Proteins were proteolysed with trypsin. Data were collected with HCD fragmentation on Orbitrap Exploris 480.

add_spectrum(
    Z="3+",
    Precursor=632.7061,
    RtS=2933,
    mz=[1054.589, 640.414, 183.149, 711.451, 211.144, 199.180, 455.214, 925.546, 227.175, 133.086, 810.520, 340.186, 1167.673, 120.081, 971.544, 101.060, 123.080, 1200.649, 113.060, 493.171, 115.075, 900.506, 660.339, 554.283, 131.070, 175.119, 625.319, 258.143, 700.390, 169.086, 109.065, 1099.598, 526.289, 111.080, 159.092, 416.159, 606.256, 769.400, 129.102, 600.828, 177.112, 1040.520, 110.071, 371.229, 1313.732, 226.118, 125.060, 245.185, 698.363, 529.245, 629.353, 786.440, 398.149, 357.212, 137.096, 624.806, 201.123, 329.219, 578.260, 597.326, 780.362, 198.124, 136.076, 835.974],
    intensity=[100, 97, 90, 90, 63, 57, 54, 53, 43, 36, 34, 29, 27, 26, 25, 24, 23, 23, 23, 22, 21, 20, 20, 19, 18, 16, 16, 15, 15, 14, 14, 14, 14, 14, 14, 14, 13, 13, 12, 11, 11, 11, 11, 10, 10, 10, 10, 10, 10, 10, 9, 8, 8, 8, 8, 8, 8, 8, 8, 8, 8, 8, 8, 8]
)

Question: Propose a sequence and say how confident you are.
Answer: IIVTGVITQASIAFHVAR
Match probability: 0.99

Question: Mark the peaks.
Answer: {"imm H": 110.07, "imm F": 120.08, "y1": 175.12, "a2": 199.18, "b2": 227.18, "y11²⁺": 600.83, "y5": 629.35, "y6": 700.39, "y8": 900.51, "y9": 971.54, "y10": 1099.60, "y11": 1200.65, "y12": 1313.73}

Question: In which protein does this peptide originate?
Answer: Enoyl-[acyl-carrier-protein] reductase [NADH] (fabI, D6BBL6, Streptomyces albidoflavus), residues 10 to 27.

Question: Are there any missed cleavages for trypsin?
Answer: Zero.

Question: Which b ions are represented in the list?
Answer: b2.